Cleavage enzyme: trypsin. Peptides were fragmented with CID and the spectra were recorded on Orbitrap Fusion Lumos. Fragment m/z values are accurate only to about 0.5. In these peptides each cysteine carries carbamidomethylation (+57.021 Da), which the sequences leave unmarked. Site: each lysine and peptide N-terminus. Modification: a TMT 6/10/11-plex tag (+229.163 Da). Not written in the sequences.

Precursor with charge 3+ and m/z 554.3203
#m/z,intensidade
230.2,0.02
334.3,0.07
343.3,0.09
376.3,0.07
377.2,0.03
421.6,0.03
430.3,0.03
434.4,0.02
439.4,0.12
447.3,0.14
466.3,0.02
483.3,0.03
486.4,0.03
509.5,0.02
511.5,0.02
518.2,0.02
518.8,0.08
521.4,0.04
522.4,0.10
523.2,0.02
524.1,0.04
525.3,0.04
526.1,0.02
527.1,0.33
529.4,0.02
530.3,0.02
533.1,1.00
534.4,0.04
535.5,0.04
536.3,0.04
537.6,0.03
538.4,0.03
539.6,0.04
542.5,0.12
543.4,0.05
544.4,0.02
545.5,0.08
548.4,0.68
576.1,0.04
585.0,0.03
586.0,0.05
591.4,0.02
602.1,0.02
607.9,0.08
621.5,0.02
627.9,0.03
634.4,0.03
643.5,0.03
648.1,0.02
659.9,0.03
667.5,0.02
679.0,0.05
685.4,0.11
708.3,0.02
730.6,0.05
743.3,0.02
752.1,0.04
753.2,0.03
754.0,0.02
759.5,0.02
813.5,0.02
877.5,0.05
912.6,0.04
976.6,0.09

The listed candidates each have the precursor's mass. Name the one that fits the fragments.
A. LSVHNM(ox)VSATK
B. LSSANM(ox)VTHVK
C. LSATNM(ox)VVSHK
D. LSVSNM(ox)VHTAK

D, sequence LSVSNM(ox)VHTAK. Count the b and y ions that match: 7 for A, 6 for B, 7 for C and 15 for D.

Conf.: very strong
Peak identities: 548.4 -> y3 | 447.3 -> y2 | 439.4 -> b6²⁺ | 685.4 -> y4 | 343.3 -> b1 | 976.6 -> b7 | 376.3 -> y1 | 730.6 -> b5 | 877.5 -> b6 | 659.9 -> y10²⁺ | 643.5 -> b10²⁺ | 377.2 -> y1 isotope | 529.4 -> b3 | 667.5 -> y4-H2O